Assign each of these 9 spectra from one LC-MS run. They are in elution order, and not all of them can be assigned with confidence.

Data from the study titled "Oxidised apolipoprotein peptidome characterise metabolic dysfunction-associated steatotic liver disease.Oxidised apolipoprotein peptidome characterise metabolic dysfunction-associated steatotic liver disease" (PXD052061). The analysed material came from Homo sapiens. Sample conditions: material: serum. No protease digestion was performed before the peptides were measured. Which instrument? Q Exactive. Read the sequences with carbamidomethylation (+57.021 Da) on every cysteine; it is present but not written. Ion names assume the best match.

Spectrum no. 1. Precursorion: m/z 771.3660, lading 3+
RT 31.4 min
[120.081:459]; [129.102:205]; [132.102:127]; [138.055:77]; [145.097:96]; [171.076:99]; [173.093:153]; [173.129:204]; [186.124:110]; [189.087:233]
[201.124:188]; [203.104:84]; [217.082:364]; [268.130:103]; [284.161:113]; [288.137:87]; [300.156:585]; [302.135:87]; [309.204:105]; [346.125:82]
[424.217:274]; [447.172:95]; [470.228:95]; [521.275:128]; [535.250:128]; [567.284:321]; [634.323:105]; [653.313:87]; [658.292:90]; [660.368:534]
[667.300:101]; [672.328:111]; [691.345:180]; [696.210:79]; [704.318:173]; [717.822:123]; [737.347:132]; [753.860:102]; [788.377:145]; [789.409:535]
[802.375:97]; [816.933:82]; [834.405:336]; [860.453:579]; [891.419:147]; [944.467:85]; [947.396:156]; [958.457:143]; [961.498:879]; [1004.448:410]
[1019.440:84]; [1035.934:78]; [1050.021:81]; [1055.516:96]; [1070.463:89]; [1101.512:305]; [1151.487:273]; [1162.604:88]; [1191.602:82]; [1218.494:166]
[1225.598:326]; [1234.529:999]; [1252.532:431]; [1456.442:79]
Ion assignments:
m/z 132.102: y1
m/z 660.368: y7
m/z 789.409: y8
m/z 860.453: y9
m/z 961.498: y10
m/z 217.082: b2
m/z 346.125: b3
m/z 447.172: b4
m/z 288.137: b5^2
m/z 947.396: b8
m/z 1151.487: b10
m/z 1252.532: b11
m/z 944.467: y10-17
m/z 1234.529: b11-18
m/z 667.300: b12-18^2
m/z 717.822: b13-18^2
m/z 189.087: a2
m/z 145.097: int(TA-28)
m/z 173.093: int(TA)
m/z 173.129: int(TV-28)
m/z 186.124: int(GK)
m/z 201.124: int(TV)
m/z 302.135: int(TAE)
m/z 120.081: immonium F
Peptide call: SEETKENEGFTVTAEGKGQGTL (firm)
Molecular formula: C96H154N26O40 | Cleavages seen: 12 of 21 | Residues whose order the peaks leave open: S1-E2, E6-E8, G9-F10, G16-T21

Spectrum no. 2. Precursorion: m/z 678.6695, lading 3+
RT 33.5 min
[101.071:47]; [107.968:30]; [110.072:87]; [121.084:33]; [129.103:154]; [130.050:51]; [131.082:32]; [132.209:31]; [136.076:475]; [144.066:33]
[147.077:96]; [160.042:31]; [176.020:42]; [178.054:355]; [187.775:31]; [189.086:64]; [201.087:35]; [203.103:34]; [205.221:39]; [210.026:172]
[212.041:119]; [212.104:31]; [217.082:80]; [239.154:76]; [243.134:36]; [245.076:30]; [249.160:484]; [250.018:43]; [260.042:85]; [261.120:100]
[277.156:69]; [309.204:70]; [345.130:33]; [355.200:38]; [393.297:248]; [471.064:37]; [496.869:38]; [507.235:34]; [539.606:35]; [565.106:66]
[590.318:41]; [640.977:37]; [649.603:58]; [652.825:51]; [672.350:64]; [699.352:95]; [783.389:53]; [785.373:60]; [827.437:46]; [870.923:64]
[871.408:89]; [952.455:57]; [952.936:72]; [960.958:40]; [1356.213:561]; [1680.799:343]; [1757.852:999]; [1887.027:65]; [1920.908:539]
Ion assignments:
m/z 147.077: y1
m/z 261.120: y2
m/z 699.352: y5
m/z 827.437: y6
m/z 672.350: y11^2
m/z 1757.852: y15
m/z 1920.908: y16
m/z 960.958: y16^2
m/z 640.977: y16^3
m/z 277.156: b2
m/z 130.050: y1-17
m/z 785.373: y13-17^2
m/z 870.923: y15-17^2
m/z 952.455: y16-17^2
m/z 249.160: a2
m/z 189.086: int(TS)
m/z 217.082: int(DT)
m/z 101.071: immonium Q
m/z 136.076: immonium Y
Peptide call: IYGNQDTSSQLKKFYNQ (good)
Molecular formula: C90H136N24O30 | Cleavages seen: 7 of 16 | Residues whose order the peaks leave open: G3-D6, T7-L11, K13-Y15

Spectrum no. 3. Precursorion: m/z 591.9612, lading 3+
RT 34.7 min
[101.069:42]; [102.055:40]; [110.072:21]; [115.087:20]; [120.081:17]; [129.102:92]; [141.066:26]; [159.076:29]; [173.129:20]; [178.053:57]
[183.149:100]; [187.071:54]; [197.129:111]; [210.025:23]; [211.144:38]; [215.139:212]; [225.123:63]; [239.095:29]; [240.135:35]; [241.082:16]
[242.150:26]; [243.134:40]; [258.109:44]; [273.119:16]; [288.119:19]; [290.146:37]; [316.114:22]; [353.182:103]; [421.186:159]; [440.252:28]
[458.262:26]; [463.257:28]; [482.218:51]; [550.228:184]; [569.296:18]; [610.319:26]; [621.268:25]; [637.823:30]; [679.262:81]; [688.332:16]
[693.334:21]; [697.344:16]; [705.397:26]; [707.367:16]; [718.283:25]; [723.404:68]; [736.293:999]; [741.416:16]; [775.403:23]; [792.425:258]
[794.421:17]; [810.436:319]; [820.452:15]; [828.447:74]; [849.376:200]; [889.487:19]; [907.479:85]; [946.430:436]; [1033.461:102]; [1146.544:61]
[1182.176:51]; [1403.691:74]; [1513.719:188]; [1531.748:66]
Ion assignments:
m/z 290.146: y2
m/z 421.186: y3
m/z 550.228: y4
m/z 736.293: y6
m/z 849.376: y7
m/z 946.430: y8
m/z 1033.461: y9
m/z 1146.544: y10
m/z 637.823: y11^2
m/z 1403.691: y12
m/z 1531.748: y13
m/z 243.134: b2
m/z 741.416: b6
m/z 828.447: b7
m/z 463.257: b8^2
m/z 273.119: y2-17
m/z 718.283: y6-18
m/z 693.334: y12-18^2
m/z 1513.719: y13-18
m/z 225.123: b2-18
m/z 353.182: b3-18
m/z 610.319: b5-18
m/z 723.404: b6-18
m/z 810.436: b7-18
m/z 907.479: b8-18
m/z 102.055: a1
m/z 215.139: a2
m/z 159.076: int(GE-28)
m/z 183.149: int(PL-28)
m/z 187.071: int(GE)
m/z 211.144: int(PL)
m/z 242.150: int(LQ)
m/z 258.109: int(QE)
m/z 316.114: int(GEE)
m/z 458.262: int(EKLS)
m/z 101.069: immonium Q
Peptide call: ELQEKLSPLGEEMRD (firm)
Molecular formula: C74H124N20O28S | Cleavages seen: 11 of 14 | Residues whose order the peaks leave open: E1-L2, G10-E11, R14-D15

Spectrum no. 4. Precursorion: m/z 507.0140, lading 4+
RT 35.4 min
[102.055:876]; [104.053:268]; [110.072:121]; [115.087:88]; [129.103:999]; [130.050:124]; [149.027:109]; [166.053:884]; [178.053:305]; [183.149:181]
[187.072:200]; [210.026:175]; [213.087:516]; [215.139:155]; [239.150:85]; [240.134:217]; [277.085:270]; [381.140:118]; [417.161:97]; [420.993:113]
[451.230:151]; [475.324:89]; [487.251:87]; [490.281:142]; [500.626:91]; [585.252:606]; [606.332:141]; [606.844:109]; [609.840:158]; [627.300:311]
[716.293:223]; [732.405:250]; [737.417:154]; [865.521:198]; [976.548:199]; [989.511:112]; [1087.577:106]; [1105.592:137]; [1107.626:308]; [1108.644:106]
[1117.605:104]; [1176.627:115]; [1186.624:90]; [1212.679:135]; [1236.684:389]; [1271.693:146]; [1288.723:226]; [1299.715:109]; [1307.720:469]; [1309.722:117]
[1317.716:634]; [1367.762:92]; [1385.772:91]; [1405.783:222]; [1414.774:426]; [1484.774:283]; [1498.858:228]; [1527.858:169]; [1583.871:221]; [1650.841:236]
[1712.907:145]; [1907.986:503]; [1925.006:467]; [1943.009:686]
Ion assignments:
m/z 166.053: y1
m/z 277.085: y2-18
m/z 417.161: y4-64
m/z 627.300: y6-64
m/z 239.150: b2-18
m/z 240.134: b2-17
m/z 490.281: b4-17
m/z 732.405: b6-17
m/z 989.511: b8-17
m/z 1117.605: b9-17
m/z 1317.716: b11-17
m/z 1414.774: b12-17
m/z 1527.858: b13-17
m/z 1583.871: b14-18
m/z 1712.907: b15-18
m/z 102.055: immonium E
m/z 104.053: immonium M
m/z 110.072: immonium H
Peptide call: QKLHELQEKLSPLGEEM(ox) (tentative)

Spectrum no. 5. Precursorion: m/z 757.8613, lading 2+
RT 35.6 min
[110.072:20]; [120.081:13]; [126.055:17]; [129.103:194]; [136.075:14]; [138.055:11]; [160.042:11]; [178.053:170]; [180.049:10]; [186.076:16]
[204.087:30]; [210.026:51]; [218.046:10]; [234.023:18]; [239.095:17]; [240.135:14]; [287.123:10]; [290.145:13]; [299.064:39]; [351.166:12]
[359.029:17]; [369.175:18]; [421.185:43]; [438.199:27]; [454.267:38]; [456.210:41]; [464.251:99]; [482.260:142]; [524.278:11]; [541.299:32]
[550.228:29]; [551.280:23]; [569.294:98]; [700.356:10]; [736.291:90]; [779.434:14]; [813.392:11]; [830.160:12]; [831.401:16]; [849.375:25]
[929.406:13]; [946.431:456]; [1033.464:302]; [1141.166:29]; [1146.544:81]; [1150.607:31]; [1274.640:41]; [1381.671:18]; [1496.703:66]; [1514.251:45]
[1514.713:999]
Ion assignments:
m/z 290.145: y2
m/z 421.185: y3
m/z 550.228: y4
m/z 736.291: y6
m/z 849.375: y7
m/z 946.431: y8
m/z 1033.464: y9
m/z 1146.544: y10
m/z 1274.640: y11
m/z 369.175: b3
m/z 482.260: b4
m/z 569.294: b5
m/z 779.434: b7
m/z 1381.671: b12
m/z 929.406: y8-17
m/z 351.166: b3-18
m/z 464.251: b4-18
m/z 551.280: b5-18
m/z 454.267: a4
m/z 541.299: a5
m/z 1514.713: parent
Peptide call: (pyro)-QEKLSPLGEEMRD (firm)
Molecular formula: C63H103N17O24S | Cleavages seen: 10 of 12 | Residues whose order the peaks leave open: Q1-E2, G8-E9

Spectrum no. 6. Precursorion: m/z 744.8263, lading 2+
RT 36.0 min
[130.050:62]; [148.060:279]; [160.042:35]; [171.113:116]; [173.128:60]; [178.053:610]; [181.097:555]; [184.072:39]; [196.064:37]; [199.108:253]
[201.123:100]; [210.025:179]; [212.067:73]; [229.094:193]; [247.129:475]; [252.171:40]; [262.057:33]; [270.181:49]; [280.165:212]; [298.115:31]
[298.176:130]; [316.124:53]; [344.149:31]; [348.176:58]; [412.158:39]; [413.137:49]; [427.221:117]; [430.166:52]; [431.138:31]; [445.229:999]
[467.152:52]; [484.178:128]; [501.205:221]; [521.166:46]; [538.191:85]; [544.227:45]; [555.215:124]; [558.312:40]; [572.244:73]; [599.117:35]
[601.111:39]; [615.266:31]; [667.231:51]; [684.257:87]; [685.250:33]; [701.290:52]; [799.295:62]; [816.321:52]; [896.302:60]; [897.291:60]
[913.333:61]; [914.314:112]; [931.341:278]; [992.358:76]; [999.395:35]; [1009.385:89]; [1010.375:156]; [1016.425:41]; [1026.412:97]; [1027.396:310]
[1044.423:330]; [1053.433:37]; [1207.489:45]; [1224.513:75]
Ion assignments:
m/z 148.060: y1
m/z 247.129: y2
m/z 348.176: y3
m/z 445.229: y4
m/z 558.312: y5
m/z 229.094: b2
m/z 316.124: b3
m/z 430.166: b4
m/z 501.205: b5
m/z 572.244: b6
m/z 701.290: b7
m/z 816.321: b8
m/z 931.341: b9
m/z 1044.423: b10
m/z 130.050: y1-18
m/z 427.221: y4-18
m/z 212.067: b2-17
m/z 298.115: b3-18
m/z 412.158: b4-18
m/z 413.137: b4-17
m/z 484.178: b5-17
m/z 555.215: b6-17
m/z 684.257: b7-17
m/z 799.295: b8-17
m/z 913.333: b9-18
m/z 914.314: b9-17
m/z 1026.412: b10-18
m/z 1027.396: b10-17
m/z 1224.513: b12-18
m/z 1016.425: a10
m/z 171.113: int(PT-28)
m/z 173.128: int(TV-28)
m/z 181.097: int(PT-18)
m/z 199.108: int(PT)
m/z 201.123: int(TV)
m/z 280.165: int(PTV-18)
m/z 298.176: int(PTV)
m/z 431.138: int(AEDD)
Peptide call: NNSNAAEDDLPTVE (firm)
Molecular formula: C59H93N17O28 | Cleavages seen: 12 of 13 | Residues whose order the peaks leave open: none

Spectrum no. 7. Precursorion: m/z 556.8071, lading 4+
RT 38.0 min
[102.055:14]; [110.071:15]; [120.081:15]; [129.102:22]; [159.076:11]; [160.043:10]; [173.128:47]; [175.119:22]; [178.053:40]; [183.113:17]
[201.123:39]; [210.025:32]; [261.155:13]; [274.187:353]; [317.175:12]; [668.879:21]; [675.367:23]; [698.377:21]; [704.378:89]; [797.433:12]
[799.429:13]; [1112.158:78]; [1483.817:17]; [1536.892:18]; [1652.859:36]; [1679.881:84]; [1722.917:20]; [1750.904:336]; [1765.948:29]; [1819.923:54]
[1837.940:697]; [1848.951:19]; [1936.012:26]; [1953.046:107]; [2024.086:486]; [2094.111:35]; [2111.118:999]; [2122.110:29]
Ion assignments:
m/z 175.119: y1
m/z 274.187: y2
m/z 799.429: y7
m/z 1536.892: y13
m/z 1953.046: y17
m/z 2024.086: y18
m/z 675.367: y18^3
m/z 2111.118: y19
m/z 704.378: y19^3
m/z 201.123: b2
m/z 1936.012: y17-17
m/z 183.113: b2-18
m/z 173.128: a2
m/z 159.076: int(SA)
m/z 102.055: immonium E
Peptide call: ISASAEELRQRLAPLAEDVR (good)
Molecular formula: C94H162N30O32 | Cleavages seen: 7 of 19 | Residues whose order the peaks leave open: S4-E7, L8-A13, P14-D18

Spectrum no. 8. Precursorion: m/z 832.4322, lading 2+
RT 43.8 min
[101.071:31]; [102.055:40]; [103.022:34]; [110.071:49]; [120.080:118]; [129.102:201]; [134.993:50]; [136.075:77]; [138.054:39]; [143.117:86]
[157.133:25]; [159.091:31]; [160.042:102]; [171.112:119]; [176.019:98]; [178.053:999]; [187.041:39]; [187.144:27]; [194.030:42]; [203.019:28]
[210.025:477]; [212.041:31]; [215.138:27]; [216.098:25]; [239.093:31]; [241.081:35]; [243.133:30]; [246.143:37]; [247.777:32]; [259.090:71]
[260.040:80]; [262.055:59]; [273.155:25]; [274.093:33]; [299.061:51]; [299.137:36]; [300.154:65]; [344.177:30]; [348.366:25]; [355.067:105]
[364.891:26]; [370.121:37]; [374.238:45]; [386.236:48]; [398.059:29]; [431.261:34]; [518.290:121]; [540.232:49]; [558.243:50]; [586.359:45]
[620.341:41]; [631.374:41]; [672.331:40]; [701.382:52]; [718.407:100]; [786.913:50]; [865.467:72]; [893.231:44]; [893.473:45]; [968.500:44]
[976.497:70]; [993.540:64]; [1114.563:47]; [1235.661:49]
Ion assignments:
m/z 246.143: y2
m/z 374.238: y3
m/z 518.290: y5
m/z 631.374: y6
m/z 718.407: y7
m/z 865.467: y8
m/z 993.540: y9
m/z 1235.661: y11
m/z 171.112: b2
m/z 300.154: b3
m/z 558.243: b5
m/z 701.382: y7-17
m/z 976.497: y9-17
m/z 540.232: b5-18
m/z 143.117: a2
m/z 273.155: int(GSK)
m/z 386.236: int(LGSK)
m/z 101.071: immonium Q
m/z 102.055: immonium E
m/z 120.080: immonium F
Peptide call: GLEEELQFSLGSKIN (firm)
Molecular formula: C73H118N18O26 | Cleavages seen: 11 of 14 | Residues whose order the peaks leave open: G1-L2, G11-S12, I14-N15

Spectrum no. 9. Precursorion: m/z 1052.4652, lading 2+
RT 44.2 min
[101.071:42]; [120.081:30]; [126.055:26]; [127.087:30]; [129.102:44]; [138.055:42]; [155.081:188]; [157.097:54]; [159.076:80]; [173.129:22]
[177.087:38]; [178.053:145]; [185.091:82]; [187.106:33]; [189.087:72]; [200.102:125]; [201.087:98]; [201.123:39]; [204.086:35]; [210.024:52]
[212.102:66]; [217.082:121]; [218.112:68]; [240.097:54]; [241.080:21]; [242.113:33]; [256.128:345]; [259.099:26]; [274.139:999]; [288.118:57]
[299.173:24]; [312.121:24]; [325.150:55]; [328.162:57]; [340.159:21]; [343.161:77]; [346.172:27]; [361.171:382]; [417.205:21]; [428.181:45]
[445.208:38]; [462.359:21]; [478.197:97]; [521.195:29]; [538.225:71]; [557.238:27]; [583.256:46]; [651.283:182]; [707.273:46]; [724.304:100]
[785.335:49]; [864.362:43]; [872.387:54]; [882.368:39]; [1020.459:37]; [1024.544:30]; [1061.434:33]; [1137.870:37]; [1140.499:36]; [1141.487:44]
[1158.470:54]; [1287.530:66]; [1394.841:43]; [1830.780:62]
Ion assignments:
m/z 177.087: y2
m/z 274.139: y3
m/z 361.171: y4
m/z 212.102: b2
m/z 538.225: b5
m/z 724.304: b6
m/z 882.368: b8
m/z 1158.470: b10
m/z 1287.530: b11
m/z 1830.780: b17
m/z 159.076: y2-18
m/z 256.128: y3-18
m/z 343.161: y4-18
m/z 521.195: b5-17
m/z 707.273: b6-17
m/z 864.362: b8-18
m/z 127.087: int(PG-28)
m/z 155.081: int(PG)
m/z 157.097: int(SP-28)
m/z 185.091: int(SP)
m/z 187.106: int(VS)
m/z 242.113: int(SPG)
m/z 557.238: int(PDWGT)
m/z 120.081: immonium F
Peptide call: PNNPDWGTFEEVSGNVSPGT (good)
Molecular formula: C91H130N24O34 | Cleavages seen: 9 of 19 | Residues whose order the peaks leave open: P1-N2, N3-D5, G7-T8, F9-E10, V12-V16, G19-T20